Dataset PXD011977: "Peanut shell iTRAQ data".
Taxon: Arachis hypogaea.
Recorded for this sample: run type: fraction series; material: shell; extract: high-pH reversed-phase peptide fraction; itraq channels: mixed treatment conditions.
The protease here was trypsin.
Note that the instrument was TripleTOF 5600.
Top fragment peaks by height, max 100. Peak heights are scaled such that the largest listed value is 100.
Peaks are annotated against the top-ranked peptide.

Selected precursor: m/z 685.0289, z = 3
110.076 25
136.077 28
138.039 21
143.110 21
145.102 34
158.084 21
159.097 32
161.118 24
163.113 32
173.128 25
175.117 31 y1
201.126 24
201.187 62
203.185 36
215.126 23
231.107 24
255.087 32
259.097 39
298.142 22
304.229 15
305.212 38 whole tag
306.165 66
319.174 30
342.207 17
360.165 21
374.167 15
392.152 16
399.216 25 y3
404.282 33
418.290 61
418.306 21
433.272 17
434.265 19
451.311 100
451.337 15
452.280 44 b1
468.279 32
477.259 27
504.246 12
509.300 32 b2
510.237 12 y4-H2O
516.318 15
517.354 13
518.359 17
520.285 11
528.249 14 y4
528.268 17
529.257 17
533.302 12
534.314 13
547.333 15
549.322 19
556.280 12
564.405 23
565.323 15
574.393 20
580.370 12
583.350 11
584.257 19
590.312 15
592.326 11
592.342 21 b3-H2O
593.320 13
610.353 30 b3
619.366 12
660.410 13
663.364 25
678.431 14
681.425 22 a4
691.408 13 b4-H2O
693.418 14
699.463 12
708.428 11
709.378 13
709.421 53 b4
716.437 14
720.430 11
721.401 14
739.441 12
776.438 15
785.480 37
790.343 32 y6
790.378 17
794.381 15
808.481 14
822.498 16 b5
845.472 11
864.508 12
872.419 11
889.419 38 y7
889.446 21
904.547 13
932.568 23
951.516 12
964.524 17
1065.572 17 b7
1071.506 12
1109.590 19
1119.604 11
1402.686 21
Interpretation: [iTRAQ8plex]-FGTVLENVVFDEHSR
Confidence in the match: 0.99
PTMs: an iTRAQ 8-plex tag on the N-terminus | Formula: C85[13C]7H141N24[15N]O28 | Monoisotopic mass: 2052.0583 Da | Mass error: +3.2 ppm | Intensity explained: 20% | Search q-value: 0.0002 | From protein: phosphoenolpyruvate carboxykinase (ATP) (Ahy_Scaffold1g107451, A0A444WVY4) | Residues: 432-446 | Taxon: Arachis hypogaea | Neutral mass: 2052.065 Da | Residues whose order the peaks leave open: E6-N7, F10-D11, H13-S14